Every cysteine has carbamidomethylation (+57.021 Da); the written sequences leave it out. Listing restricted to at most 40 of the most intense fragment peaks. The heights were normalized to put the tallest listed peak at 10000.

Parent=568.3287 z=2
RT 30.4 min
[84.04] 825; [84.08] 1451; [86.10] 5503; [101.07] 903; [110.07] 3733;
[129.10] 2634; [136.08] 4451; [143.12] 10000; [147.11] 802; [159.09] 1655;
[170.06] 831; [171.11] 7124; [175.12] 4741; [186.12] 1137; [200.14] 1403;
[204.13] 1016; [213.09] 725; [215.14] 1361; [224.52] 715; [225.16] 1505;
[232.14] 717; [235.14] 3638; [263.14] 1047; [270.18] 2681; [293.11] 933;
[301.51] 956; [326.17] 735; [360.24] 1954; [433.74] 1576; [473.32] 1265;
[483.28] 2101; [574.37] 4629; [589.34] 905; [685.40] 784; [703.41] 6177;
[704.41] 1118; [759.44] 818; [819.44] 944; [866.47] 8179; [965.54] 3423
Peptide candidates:
#1 GIVYETIGKR (99%)
Modifications: none
Molecular formula: C51H86N14O15
Precursor mass error: +2.8 ppm
Bonds covered: 7 of 9
Observed mass: 1134.643 Da
Residues whose order the peaks leave open: G1-I2, G8-K9
Fragment ions:
[84.04] 825 = immonium E-H2O; [84.08] 1451 = immonium K-NH3; [86.10] 5503 = immonium L/I; [101.07] 903 = ?; [110.07] 3733 = ?;
[129.10] 2634 = ?; [136.08] 4451 = immonium Y; [143.12] 10000 = a2; [147.11] 802 = ?; [159.09] 1655 = ?;
[170.06] 831 = ?; [171.11] 7124 = b2; [175.12] 4741 = y1; [186.12] 1137 = int(GK); [200.14] 1403 = ?;
[204.13] 1016 = ?; [213.09] 725 = ?; [215.14] 1361 = int(TI); [224.52] 715 = ?; [225.16] 1505 = ?;
[232.14] 717 = ?; [235.14] 3638 = int(VY-CO); [263.14] 1047 = int(VY); [270.18] 2681 = b3; [293.11] 933 = int(YE);
[301.51] 956 = ?; [326.17] 735 = ?; [360.24] 1954 = y3; [433.74] 1576 = y7^2; [473.32] 1265 = y4;
[483.28] 2101 = y8^2; [574.37] 4629 = y5; [589.34] 905 = ?; [685.40] 784 = y6-H2O; [703.41] 6177 = y6;
[704.41] 1118 = ?; [759.44] 818 = ?; [819.44] 944 = ?; [866.47] 8179 = y7; [965.54] 3423 = y8

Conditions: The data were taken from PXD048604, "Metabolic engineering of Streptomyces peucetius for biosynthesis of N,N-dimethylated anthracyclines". Sample source (organism): Streptomyces peucetius subsp. caesius. The protease used was trypsin. Instrument: Q Exactive HF (fragmentation by HCD).